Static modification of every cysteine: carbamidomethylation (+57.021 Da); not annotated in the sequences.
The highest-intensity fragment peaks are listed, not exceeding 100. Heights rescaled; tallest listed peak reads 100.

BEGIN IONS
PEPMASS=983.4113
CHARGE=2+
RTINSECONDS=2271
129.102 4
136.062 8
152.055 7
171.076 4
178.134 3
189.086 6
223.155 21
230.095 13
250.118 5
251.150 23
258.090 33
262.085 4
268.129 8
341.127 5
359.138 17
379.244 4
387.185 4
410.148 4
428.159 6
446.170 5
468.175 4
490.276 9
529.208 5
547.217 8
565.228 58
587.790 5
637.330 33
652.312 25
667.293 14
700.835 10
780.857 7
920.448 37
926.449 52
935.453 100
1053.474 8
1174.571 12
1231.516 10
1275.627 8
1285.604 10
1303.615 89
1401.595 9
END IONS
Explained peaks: {"y4": 468.175, "y5": 565.228, "b2": 251.150, "b3": 379.244, "b5": 637.330, "b11": 1401.595, "y2-H2O": 189.086, "y5-H2O": 547.217, "y11-H3PO4": 1231.516, "b4-H2O": 490.276, "b10-H3PO4": 1174.571, "b10-H3PO4++": 587.790, "b11-H3PO4": 1303.615, "b11-H3PO4++": 652.312, "b12-H3PO4++": 700.835, "b13-H3PO4++": 780.857, "a2": 223.155, "int(PC-CO)": 230.095, "int(PC)": 258.090, "int(CT)": 262.085, "int(PCT-H2O)": 341.127, "int(PCT)": 359.138, "int(KEE)": 387.185, "int(PCTS)": 446.170}
Putative peptide: HIKEEPLS(ph)EEEPCTST
How sure: 0.90
Could also be: none
Calculated monoisotopic mass: 1964.8075 Da
Error: +0.3 ppm
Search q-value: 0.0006
Species: Homo sapiens
Precursor neutral mass: 1964.808 Da

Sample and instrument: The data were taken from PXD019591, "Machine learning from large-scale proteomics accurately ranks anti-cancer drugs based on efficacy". This sample is of Homo sapiens origin. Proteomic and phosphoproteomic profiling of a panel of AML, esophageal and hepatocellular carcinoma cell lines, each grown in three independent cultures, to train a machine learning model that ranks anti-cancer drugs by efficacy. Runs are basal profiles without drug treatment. Sample details: material: cancer cell line. Protease: trypsin. MS used: Q Exactive Plus.